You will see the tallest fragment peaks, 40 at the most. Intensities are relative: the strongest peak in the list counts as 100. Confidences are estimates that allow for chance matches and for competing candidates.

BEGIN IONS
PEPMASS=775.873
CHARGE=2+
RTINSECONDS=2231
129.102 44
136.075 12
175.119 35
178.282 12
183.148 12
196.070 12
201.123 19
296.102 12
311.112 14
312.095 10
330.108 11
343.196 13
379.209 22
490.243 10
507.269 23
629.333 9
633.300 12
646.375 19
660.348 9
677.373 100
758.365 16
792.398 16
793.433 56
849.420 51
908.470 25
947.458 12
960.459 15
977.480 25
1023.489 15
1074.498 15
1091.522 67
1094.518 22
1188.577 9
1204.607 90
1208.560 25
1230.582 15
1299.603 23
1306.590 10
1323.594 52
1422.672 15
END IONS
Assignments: 175.12 is y1 | 379.21 is y3 | 507.27 is y4 | 677.37 is y6 | 792.40 is y7 | 849.42 is y8 | 977.48 is y9 | 1091.52 is y10 | 1204.61 is y11 | 1422.67 is y12 | 490.24 is y4-17 | 660.35 is y6-17 | 960.46 is y9-17 | 1074.50 is y10-17 | 330.11 is b2-17
Possible peptides:
1) QW[Dioxidation]LNQGDGIQGFR (highly likely, 90%)
Modified residues: dioxidation on W2 | Bond coverage: 10 of 12 | Source protein: Transforming growth factor beta-1 proprotein (Tgfb1, P04202) | Residues: 206-218 | Taxon: Mus musculus | Observed mass: 1549.731 Da

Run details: This one is from Mus musculus. Sample conditions: strain: HEK293T; material: immunoprecipitate from cells. Protease: trypsin. Tandem mass spectra were obtained on Orbitrap Fusion Lumos by means of HCD fragmentation.